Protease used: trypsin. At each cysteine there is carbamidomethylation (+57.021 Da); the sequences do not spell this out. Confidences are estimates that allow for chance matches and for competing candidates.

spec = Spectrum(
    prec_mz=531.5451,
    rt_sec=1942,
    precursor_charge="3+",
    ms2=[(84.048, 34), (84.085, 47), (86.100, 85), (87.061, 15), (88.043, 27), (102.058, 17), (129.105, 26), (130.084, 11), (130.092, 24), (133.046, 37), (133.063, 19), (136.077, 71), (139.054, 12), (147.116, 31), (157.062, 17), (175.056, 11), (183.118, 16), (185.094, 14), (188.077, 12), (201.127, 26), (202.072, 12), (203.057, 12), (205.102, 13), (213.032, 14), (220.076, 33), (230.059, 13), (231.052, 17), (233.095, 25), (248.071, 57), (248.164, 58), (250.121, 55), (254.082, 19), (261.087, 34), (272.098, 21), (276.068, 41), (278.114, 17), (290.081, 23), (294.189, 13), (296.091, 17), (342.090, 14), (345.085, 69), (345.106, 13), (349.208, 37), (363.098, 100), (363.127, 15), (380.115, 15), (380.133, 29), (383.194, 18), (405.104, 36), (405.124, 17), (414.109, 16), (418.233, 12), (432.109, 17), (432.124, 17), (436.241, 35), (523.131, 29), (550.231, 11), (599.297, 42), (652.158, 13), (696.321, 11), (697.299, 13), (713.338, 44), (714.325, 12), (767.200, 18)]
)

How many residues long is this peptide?
Peptide length = 13 residues.

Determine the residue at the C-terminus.
Lysine, i.e. K.

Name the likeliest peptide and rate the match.
CSDCEDINYSTTK [high, 99%]

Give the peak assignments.
130.084 [y1-NH3], 136.077 [Imm-Y], 220.076 [a2], 230.059 [b2-H2O], 248.071 [b2], 248.164 [y2], 345.085 [b3-H2O], 349.208 [y3], 363.098 [b3], 418.233 [y4-H2O], 436.241 [y4], 523.131 [b4], 599.297 [y5], 652.158 [b5], 696.321 [y6-NH3], 713.338 [y6], 767.200 [b6]

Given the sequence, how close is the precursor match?
Since the calculated m/z is 531.5450, the error works out to +0.3 ppm.

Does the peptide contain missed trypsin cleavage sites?
It has none.